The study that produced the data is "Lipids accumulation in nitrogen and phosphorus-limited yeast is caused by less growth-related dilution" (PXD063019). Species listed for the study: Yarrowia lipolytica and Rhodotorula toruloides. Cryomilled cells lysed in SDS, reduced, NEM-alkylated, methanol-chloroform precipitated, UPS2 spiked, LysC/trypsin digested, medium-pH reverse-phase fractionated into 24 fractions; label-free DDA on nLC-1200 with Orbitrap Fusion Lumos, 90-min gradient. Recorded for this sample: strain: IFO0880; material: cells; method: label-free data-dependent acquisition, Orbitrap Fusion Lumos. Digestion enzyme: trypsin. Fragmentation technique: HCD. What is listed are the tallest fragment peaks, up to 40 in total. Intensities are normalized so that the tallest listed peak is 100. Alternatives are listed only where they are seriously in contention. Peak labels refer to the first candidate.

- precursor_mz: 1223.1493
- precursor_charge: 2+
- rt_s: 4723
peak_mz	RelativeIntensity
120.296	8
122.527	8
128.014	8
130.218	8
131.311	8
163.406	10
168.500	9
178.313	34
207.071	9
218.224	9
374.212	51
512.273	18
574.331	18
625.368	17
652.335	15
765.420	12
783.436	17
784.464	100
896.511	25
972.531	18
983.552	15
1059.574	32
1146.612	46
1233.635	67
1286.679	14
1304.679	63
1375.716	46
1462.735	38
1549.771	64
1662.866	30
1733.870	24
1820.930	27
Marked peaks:
y4	374.21
b6	512.27
y6	574.33
b7	625.37
b9-H2O	765.42
b9	783.44
y8	784.46
b10	896.51
y10	972.53
b11	983.55
y11	1059.57
y12	1146.61
y13	1233.64
y14-H2O	1286.68
y14	1304.68
y15	1375.72
y16	1462.74
y17	1549.77
y18	1662.87
y19	1733.87
y20	1820.93
Possible identities:
1. AQAVAALSALSSAASSSSTPLTVGAAR [0.99]
Mods: none; Elemental formula: C102H177N31O38; Mass error: -1.2 ppm; Cleavages seen: 15 of 26; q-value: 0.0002; Organism: Rhodotorula toruloides; Observed mass: 2444.284 Da